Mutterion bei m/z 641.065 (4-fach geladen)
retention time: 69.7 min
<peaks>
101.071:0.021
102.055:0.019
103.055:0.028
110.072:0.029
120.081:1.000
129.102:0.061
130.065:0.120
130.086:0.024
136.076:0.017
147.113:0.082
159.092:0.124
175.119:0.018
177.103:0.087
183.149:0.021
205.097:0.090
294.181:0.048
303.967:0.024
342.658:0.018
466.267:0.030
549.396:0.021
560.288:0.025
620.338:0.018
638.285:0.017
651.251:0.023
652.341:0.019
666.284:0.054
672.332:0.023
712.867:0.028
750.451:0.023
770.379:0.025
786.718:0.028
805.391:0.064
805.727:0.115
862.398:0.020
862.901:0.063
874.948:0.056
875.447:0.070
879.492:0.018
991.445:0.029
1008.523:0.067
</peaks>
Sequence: FGGDGLHEPLDWTQEEGKVTAFK
How sure: high, 99%
Other possibilities: n/a
Molecular formula: C116H169N29O37
Calculated monoisotopic mass: 2560.2234 Da
Matched intensity: 76%
Bonds covered: 10 of 22
Observed mass: 2560.231 Da
Residues the ladder does not order: G3-L6, P9-E15, G17-V19, T20-A21
Matched peaks: imm. Q = 101.071, imm. E = 102.055, imm. H = 110.072, imm. F = 120.081, y1-H2O = 129.102, y1-NH3 = 130.086, y1 = 147.113, imm. W = 159.092, a2 = 177.103, b2 = 205.097, y2 = 294.181, b7^2+ = 342.658, y4 = 466.267, y10-NH3^2+ = 560.288, y17^3+ = 672.332, y7 = 750.451, y22^3+ = 805.391, y22^3+ isotope = 805.727, y15^2+ = 874.948, y15^2+ isotope = 875.447, y8 = 879.492

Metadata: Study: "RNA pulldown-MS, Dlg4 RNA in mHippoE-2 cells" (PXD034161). The analysed material came from Mus musculus. Experimental condition: strain: mHippoE-2; material: hippocampal cell line lysate; extract: RNA pulldown, streptavidin-agarose, biotin elution. The digest was prepared with trypsin. The peptides were measured on Q Exactive HF.